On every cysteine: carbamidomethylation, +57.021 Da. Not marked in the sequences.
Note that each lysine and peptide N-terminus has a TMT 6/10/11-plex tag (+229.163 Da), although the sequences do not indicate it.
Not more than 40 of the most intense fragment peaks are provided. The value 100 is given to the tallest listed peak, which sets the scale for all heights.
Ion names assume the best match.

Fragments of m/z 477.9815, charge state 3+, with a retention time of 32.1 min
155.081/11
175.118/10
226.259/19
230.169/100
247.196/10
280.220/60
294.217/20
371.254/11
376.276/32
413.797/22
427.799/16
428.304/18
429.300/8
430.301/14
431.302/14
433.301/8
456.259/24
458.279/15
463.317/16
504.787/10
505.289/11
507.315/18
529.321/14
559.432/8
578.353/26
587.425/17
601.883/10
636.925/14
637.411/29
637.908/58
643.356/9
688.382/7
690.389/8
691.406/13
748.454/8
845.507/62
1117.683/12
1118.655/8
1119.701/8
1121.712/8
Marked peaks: 230.169 = whole tag | 294.217 = b1++ | 371.254 = b3++ | 376.276 = y1 | 427.799 = b4++ | 463.317 = b5++ | 507.315 = y2 | 559.432 = a1 | 578.353 = y3 | 587.425 = b1 | 748.454 = y5 | 845.507 = y6
Proposed peptide: KPGIAMK [firm]
Mods: only the fixed ones
Error: -1.7 ppm
Explained intensity: 42%
Cleavages seen: 6 of 6
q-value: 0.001
Organism: Homo sapiens
Order not fixed by the main ion series: none

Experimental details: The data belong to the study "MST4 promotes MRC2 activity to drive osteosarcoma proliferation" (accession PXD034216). Taxon: Homo sapiens. Experimental condition: strain: SaOS-2; material: osteosarcoma cells; tmt mix: MST4 overexpression and empty vector control, three replicates each. Digestion of the proteins employed trypsin. Instrument: Orbitrap Fusion (fragmentation by HCD).